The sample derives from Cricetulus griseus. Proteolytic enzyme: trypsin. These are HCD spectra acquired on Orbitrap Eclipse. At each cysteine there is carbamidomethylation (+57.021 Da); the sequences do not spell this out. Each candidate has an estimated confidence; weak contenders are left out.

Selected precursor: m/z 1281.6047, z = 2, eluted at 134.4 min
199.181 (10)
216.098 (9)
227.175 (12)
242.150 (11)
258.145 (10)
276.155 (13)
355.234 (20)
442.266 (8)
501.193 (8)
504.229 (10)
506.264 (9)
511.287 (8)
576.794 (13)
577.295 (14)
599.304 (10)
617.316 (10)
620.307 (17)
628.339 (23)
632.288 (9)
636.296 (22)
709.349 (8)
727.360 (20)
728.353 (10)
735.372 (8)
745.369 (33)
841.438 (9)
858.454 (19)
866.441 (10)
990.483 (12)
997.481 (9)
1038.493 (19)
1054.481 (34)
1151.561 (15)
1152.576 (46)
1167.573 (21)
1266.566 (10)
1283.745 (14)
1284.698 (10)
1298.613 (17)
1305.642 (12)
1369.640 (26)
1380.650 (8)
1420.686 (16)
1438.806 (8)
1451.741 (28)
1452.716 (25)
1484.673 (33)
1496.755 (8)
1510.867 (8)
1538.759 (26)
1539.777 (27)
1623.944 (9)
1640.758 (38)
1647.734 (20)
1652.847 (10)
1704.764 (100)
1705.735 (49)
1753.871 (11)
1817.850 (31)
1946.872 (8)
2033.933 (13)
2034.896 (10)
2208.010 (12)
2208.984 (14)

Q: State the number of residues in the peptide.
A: Residue count: 23.

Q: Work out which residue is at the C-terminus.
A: K = lysine.

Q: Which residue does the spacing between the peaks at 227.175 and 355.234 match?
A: The spacing of 128.059 matches glutamine (Q), whose residue mass is 128.059.

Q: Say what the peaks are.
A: y2 +EK 276.16, y4 +MV 506.26, y5 +N 620.31, y7 +FV 866.44, y9 +GD 1038.49, y10 +L 1151.56, y11 +M(ox) 1298.61, y12 +A 1369.64, y13 +D 1484.67, y14 +Y 1647.73, y15 +G 1704.76, y16 +I 1817.85, y17 +E 1946.87, y18 +S 2033.93, y20 +SS 2208.01, b2 +IL 227.18, b3 +Q 355.23, b4 +S 442.27, b7 +SSE 745.37, b8 +I 858.45, y2-H2O 258.15, y12-CH4SO 1305.64, y15-CH4SO 1640.76, b5-H2O 511.29, b6-NH3 599.30, b7-H2O 727.36, b7-NH3 728.35, b8-NH3 841.44, a2 199.18, internal QS 216.10, internal LQ 242.15

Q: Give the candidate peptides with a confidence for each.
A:
  ILQSSSEIGYDAM(ox)LGDFVNMVEK (confidence 0.85)
  ILQSSSEIGYDAMLGDFVNM(ox)VEK (confidence 0.10)

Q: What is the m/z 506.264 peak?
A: m/z 506.264 corresponds to y4, i.e. the last 4 residues (MVEK), charge 1+.